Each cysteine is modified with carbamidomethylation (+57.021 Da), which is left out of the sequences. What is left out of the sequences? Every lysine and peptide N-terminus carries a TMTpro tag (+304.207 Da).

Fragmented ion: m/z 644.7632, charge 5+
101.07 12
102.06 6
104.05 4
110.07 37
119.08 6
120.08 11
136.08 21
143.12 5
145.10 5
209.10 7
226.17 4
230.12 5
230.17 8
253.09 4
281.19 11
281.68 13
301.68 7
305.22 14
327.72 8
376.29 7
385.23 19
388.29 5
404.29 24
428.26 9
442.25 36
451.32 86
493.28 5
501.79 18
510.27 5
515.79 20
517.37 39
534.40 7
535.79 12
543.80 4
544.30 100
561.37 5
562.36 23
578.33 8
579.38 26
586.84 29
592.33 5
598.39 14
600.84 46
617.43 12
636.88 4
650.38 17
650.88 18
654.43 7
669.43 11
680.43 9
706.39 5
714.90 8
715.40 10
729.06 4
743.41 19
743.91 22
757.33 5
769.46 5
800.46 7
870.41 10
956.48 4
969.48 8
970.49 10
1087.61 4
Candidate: VIHDNFGIVEGLM[+15.9949]TTVHAITATQK - 0.99
Modifications: oxidation on M13
Chemical formula: C131[13C]14H237N33[15N]4O42S
Calculated monoisotopic mass: 3218.7619 Da
Error: +5.5 ppm
Matched intensity: 74%
Backbone bonds with an ion: 15 of 23
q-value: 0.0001
Observed mass: 3218.780 Da
Fragment matches:
y1	451.32
y1²⁺	226.17
y2	579.38
y3	680.43
y9²⁺	636.88
b1	404.29
b2	517.37
b3	654.43
b3²⁺	327.72
b4	769.46
b4²⁺	385.23
b5²⁺	442.25
b6²⁺	515.79
b7²⁺	544.30
b8²⁺	600.84
b9²⁺	650.38
b10²⁺	714.90
b11²⁺	743.41
y2-H2O	561.37
y2-NH3	562.36
y2-NH3²⁺	281.68
b7-NH3²⁺	535.79
b8-NH3²⁺	592.33
b10-NH3²⁺	706.39
a1	376.29
internal HA	209.10
internal TQ	230.12
internal HD	253.09
Q immonium	101.07
E immonium	102.06
M immonium	104.05
H immonium	110.07
F immonium	120.08
intact tag	305.22
b9²⁺+i	650.88
b10²⁺+i	715.40
b11²⁺+i	743.91

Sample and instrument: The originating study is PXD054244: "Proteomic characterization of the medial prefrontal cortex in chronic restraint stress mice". The sample originates from Mus musculus. Cleaved with trypsin. Source instrument: Orbitrap Fusion Lumos.